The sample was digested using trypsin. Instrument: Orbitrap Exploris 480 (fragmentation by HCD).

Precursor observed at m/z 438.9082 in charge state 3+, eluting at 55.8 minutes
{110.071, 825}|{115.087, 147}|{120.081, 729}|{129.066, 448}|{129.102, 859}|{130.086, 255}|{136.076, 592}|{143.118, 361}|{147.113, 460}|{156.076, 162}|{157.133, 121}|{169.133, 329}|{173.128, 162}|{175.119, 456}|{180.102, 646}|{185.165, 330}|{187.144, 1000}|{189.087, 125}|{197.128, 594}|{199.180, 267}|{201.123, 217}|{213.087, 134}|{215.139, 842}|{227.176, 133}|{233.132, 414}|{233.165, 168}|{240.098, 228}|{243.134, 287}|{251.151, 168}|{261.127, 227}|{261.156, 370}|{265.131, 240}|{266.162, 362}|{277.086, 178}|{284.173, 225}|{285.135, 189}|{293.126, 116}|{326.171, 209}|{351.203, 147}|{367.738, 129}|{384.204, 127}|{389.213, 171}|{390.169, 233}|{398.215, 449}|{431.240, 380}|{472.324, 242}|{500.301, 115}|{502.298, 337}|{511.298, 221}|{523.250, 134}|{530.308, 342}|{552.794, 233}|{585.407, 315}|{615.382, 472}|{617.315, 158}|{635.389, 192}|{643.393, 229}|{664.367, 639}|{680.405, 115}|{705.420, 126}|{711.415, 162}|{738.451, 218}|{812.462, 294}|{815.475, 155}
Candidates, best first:
1. LM[Oxidation]EITSLLHKN	99%
Modifications: oxidation on M2; Precursor mass error: +1.1 ppm; Intensity explained: 20%; Backbone bonds with an ion: 7 of 10; Observed mass: 1313.703 Da
Explained peaks: 110.071 immonium H | 197.128 b2-64 | 233.132 a2 | 261.127 b2 | 261.156 y2 | 326.171 b3-64 | 390.169 b3 | 398.215 y3 | 511.298 y4 | 711.415 y6 | 812.462 y7